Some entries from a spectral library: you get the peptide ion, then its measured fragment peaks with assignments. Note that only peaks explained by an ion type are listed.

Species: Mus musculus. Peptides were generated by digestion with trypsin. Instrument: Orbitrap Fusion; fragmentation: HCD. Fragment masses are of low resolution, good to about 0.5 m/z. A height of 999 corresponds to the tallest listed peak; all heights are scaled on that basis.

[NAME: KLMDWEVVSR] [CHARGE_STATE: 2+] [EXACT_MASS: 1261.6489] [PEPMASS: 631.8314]
m/z,intensity,assignment
175.14,496,y1
214.24,116,a2
242.12,199,b2
355.13,79,b3-18
356.23,79,b3-17
442.26,106,y4-18
460.16,199,y4 or a4
488.31,264,b4
572.34,245,y5-17
589.32,219,y5
775.34,531,y6
776.41,290,y6+i
803.38,171,b6
804.36,114,b6+i
890.39,558,y7
891.37,272,y7+i
902.52,131,b7
1021.46,999,y8
1022.41,518,y8+i
1060.61,60,a9
1134.50,531,y9
1135.50,424,y9+i
Posterior probability: 99%

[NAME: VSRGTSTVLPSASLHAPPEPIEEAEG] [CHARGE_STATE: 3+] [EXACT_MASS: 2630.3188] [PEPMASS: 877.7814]
m/z,intensity,assignment
187.06,205,b2
201.09,140,b4(2+)
451.13,117,b9(2+)
500.02,64,b10(2+)
534.26,108,y5
747.40,82,b15(2+)
782.84,153,b16(2+)
788.30,147,b8
873.36,90,y8
901.47,355,b9
944.59,999,b19(2+)
1040.99,214,b21-17(2+) or b21-18(2+)
1049.74,450,b21(2+)
1067.59,110,y10 or b11-18
1114.25,288,b22(2+)
1178.64,285,b23(2+)
1214.20,128,b24(2+) or y24-18(2+)
1356.75,69,b14
1493.67,90,b15
1564.76,155,b16
1565.75,79,b16+i
1730.77,24,y17
Posterior probability: 99%

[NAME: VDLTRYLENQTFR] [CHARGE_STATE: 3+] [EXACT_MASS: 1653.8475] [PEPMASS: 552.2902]
m/z,intensity,assignment
157.08,474,y1-18
175.06,209,y1
187.10,430,a2
215.12,999,b2
328.18,83,b3
431.50,104,b7(2+)
648.33,693,y5-17
664.40,209,y10(2+)
720.94,425,y11(2+)
776.35,164,y6-18
778.44,469,y12(2+)
990.51,62,b8
991.58,45,b8+i
1070.40,22,y8
1104.75,28,b9
Posterior probability: 99%